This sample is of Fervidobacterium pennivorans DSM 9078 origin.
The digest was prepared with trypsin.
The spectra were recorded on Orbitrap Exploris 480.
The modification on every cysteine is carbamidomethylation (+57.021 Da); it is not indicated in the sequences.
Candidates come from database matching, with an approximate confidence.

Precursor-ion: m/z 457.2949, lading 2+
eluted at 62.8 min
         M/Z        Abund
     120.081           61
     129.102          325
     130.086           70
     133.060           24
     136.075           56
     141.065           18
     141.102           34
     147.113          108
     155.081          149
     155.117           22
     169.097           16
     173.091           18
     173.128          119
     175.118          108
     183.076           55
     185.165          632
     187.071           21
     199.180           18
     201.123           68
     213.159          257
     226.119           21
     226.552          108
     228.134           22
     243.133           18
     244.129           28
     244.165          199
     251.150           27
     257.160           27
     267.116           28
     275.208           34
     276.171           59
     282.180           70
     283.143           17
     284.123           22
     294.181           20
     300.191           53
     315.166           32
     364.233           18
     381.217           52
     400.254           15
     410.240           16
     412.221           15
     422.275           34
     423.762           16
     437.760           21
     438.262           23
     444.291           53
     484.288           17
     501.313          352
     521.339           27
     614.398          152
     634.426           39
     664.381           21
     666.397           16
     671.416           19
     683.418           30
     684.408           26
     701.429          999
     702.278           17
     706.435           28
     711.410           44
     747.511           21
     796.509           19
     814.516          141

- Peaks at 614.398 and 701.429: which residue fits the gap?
  That is a gap of 87.031, so it matches serine (S) (residue mass 87.032).

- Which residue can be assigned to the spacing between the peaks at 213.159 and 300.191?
  The spacing comes out at 87.032. That corresponds to serine (S), residue mass 87.032.

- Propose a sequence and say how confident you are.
  VLSLGGIVR
Match confidence: confident, 99%

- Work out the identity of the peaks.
  173.128 (internal LS-28), 175.118 (y1), 185.165 (a2), 201.123 (internal LS), 213.159 (b2), 228.134 (internal LGG), 257.160 (y2-17), 282.180 (b3-18), 300.191 (b3), 315.166 (internal SLGG), 444.291 (y4), 484.288 (y5-17), 501.313 (y5), 614.398 (y6), 683.418 (y7-18), 684.408 (y7-17), 701.429 (y7), 796.509 (y8-18), 814.516 (y8)

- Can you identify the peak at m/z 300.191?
  The peak at m/z 300.191 comes from b3, that is, the first 3 residues (VLS), charge 1+.